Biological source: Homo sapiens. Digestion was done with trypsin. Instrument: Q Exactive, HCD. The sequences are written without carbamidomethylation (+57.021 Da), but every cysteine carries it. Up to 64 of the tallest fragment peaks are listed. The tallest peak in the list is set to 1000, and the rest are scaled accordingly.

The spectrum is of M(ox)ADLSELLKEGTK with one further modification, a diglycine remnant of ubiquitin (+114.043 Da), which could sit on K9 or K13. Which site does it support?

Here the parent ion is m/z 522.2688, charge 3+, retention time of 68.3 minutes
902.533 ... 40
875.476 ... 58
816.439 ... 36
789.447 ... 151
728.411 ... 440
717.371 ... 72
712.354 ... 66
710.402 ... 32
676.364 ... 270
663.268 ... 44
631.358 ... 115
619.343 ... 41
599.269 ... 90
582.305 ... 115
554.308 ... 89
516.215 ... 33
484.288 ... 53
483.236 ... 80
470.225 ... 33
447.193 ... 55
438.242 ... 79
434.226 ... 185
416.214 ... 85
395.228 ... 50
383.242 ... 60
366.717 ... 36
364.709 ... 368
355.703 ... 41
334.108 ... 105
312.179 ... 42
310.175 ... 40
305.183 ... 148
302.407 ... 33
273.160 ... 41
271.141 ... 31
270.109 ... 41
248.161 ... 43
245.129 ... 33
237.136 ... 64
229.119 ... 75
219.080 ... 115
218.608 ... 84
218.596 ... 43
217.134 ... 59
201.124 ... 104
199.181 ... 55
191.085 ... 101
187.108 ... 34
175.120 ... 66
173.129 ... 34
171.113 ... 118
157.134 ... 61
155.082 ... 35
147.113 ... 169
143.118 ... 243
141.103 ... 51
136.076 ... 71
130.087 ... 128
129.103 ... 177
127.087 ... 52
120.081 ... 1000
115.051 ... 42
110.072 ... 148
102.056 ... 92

Agreement with y1 at 147.113, y3 at 305.183 and y4 at 434.226 is found for K9 but not for K13. K9 bears the modification, and the peptide is M(ox)ADLSELLK(gg)EGTK.

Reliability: firm
What each peak is: Imm-E 102.056 | y1-H2O 129.103 | y1-NH3 130.087 | y1 147.113 | b2-CH4SO 155.082 | a2 191.085 | b2 219.080 | y2 248.161 | b3-CH4SO 270.109 | y3 305.183 | b3 334.108 | y6(2+) 395.228 | y4-H2O 416.214 | y4 434.226 | b4 447.193 | b5-CH4SO 470.225 | b5-H2O 516.215 | b6-CH4SO 599.269 | b6 663.268 | y5 676.364 | b7-CH4SO 712.354 | y6 789.447 | y7 902.533